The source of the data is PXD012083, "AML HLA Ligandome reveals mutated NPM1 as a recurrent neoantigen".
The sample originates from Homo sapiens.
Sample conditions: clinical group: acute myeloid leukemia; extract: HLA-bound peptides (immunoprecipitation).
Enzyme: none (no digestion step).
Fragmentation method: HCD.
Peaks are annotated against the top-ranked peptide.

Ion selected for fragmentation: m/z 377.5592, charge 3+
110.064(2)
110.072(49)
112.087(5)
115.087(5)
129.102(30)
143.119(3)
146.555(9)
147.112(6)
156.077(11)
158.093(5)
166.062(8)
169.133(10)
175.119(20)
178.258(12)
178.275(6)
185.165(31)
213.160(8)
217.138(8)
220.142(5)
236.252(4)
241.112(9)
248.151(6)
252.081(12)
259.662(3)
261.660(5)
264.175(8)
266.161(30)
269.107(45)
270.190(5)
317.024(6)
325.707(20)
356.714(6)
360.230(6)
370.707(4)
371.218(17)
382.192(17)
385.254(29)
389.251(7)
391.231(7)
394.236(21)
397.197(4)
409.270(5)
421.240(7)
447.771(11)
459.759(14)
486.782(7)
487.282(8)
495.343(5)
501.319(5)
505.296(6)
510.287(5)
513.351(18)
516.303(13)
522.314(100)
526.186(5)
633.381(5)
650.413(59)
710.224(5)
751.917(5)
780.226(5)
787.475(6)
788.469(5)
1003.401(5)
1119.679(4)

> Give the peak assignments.
mz,ion
156.077,y1+
522.314,y4+
261.660,y4++
650.413,y5+
325.707,y5++
787.475,y6+
394.236,y6++
459.759,y7++
516.303,y8++
213.160,b2+
505.296,y4-NH3+
633.381,y5-NH3+
185.165,a2+
241.112,MH-CO internal
266.161,HK internal
269.107,MH internal
270.190,LR internal
382.192,LMH internal
495.343,KPLR internal
510.287,LMHK internal
110.072,Imm-H
112.087,Imm-R-NH3

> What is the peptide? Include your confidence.
VLMHKPLRH (confidence 0.99)

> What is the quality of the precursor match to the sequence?
The calculated value is m/z 377.5587, and the resulting error is +1.3 ppm.

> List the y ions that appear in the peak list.
y1, y4, y5, y6, y7 and y8.

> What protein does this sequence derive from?
Serine/threonine-protein kinase mTOR (MTOR, P42345), residues 546 to 554.